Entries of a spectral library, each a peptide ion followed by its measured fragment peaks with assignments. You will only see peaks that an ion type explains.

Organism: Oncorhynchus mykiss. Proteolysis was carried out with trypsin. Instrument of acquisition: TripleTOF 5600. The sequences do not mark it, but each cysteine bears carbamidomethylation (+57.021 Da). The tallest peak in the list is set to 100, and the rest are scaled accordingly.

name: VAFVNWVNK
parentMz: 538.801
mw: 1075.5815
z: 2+
peak_list:
- [261.154, 41, "y2"]
- [318.179, 26, "b3"]
- [360.220, 12, "y3"]
- [400.199, 12, "int VNW"]
- [453.745, 14, "y7^2"]
- [546.302, 17, "y4"]
- [660.348, 84, "y5"]
- [759.409, 70, "y6"]
- [906.483, 100, "y7"]
- [977.520, 34, "y8"]
Estimated probability: 0.99

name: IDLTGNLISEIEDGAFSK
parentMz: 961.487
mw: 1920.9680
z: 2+
peak_list:
- [201.122, 11, "a2"]
- [229.118, 19, "b2"]
- [234.145, 14, "y2"]
- [285.154, 12, "int GNL"]
- [330.167, 21, "int DLT"]
- [381.212, 36, "y3"]
- [443.249, 11, "b4"]
- [509.274, 49, "y5"]
- [596.310, 11, "b6-18"]
- [597.294, 31, "b6-17"]
- [624.296, 24, "y6"]
- [710.372, 12, "b7-17"]
- [727.391, 24, "b7"]
- [753.335, 24, "y7"]
- [866.426, 15, "y8"]
- [995.466, 18, "y9"]
- [1082.506, 100, "y10"]
- [1195.575, 58, "y11"]
- [1479.735, 33, "y14"]
- [1921.963, 16, "prec"]
Estimated probability: 0.99

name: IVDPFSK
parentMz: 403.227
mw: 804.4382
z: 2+
peak_list:
- [213.159, 12, "b2"]
- [234.144, 3, "y2"]
- [328.189, 6, "b3"]
- [360.157, 5, "int DPF"]
- [381.219, 7, "y3"]
- [478.267, 79, "y4"]
- [593.300, 100, "y5"]
- [692.360, 45, "y6"]
Estimated probability: 0.99

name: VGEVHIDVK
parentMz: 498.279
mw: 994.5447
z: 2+
peak_list:
- [246.184, 47, "y2"]
- [286.137, 27, "b3"]
- [611.349, 20, "y5"]
- [710.421, 18, "y6"]
- [750.375, 57, "b7"]
- [896.486, 34, "y8"]
- [995.554, 100, "prec"]
Estimated probability: 0.95